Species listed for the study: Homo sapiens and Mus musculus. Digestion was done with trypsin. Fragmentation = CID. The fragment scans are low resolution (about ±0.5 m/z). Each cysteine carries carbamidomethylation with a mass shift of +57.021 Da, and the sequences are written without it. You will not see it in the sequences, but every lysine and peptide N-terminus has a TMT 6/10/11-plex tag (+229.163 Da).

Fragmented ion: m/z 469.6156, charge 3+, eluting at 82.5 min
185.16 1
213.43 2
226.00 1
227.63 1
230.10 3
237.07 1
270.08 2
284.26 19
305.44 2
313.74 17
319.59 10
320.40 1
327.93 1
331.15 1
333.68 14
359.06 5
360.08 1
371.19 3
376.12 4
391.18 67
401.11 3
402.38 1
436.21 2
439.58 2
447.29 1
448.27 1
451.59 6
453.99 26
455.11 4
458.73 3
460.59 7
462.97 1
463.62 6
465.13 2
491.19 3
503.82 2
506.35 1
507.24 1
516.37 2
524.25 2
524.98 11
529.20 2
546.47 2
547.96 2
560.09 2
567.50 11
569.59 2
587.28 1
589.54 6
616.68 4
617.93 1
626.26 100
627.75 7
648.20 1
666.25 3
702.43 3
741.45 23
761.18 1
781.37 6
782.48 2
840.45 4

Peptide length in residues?
Residue count: 10.

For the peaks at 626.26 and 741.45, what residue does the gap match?
A difference of 115.19 is observed; it matches aspartate (D), residue mass 115.03.

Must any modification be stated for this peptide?
None to report.

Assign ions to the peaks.
y3 +ILR 401.11 | y4 +Q 529.20 | y5 +P 626.26 | y5++ 313.74 | y6 +D 741.45 | y6++ 371.19 | y7 +V 840.45 | b2 +SH 453.99 | b3 +L 567.50 | b3++ 284.26 | b4 +V 666.25 | b4++ 333.68 | b5 +D 781.37 | b5++ 391.18 | p-H2O+++ 463.62 | b2 M+1 455.11 | b5 M+1 782.48

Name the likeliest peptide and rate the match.
SHLVDPQILR - firm, 99%

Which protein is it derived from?
Inactive tyrosine-protein kinase PEAK1 (Peak1, Q69Z38, Mus musculus), residues 1552 to 1561.

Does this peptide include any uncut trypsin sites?
It has none.

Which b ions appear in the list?
b2, b3, b4 and b5.